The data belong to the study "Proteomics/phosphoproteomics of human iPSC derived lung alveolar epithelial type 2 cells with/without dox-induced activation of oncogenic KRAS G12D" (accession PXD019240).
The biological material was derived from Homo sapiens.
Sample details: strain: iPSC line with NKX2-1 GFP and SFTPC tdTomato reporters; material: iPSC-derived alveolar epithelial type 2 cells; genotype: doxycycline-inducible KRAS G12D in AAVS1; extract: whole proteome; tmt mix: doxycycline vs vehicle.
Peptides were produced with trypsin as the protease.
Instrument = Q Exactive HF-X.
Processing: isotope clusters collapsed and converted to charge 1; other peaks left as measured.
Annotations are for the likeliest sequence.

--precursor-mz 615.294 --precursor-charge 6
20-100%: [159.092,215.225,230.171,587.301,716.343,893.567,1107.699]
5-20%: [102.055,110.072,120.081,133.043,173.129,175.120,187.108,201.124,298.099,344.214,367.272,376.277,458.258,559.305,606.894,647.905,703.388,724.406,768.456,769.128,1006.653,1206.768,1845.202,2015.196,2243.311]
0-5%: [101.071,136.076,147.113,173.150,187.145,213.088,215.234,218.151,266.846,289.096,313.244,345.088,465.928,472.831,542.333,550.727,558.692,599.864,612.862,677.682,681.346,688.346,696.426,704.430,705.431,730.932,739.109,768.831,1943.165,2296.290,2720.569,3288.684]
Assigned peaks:
376.277: y1 +K(+229.16)
367.272: y2^2 +K(+229.16)
893.567: y3 +C(+57.02)
1006.653: y4 +I
1107.699: y5 +T
1206.768: y6 +V
704.430: y8^2 +NS
768.456: y9^2 +Q
344.214: b1 +(+229.16)-N
458.258: b2 +N
587.301: b3 +E
716.343: b4 +E
559.305: a3
688.346: a4
173.129: internal TV-CO
187.108: internal SV
201.124: internal TV
289.096: internal C(+57.02)Q
298.099: internal C(+57.02)H
101.071: immonium Q
102.055: immonium E
110.072: immonium H
133.043: immonium C(cam)
159.092: immonium W
230.171: cleaved tag
Best candidate: (+229.16)-NNEEWTVDSC(+57.02)TEC(+57.02)HC(+57.02)QNSVTIC(+57.02)K(+229.16)K(+229.16) (99%)
Modifications: a TMT 6/10/11-plex tag on the N-terminus, carbamidomethylation on C10, carbamidomethylation on C13, carbamidomethylation on C15, carbamidomethylation on C22, a TMT 6/10/11-plex tag on K23 and a TMT 6/10/11-plex tag on K24
Matched intensity: 67%
Backbone bonds with an ion: 12 of 23
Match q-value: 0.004
Organism: Homo sapiens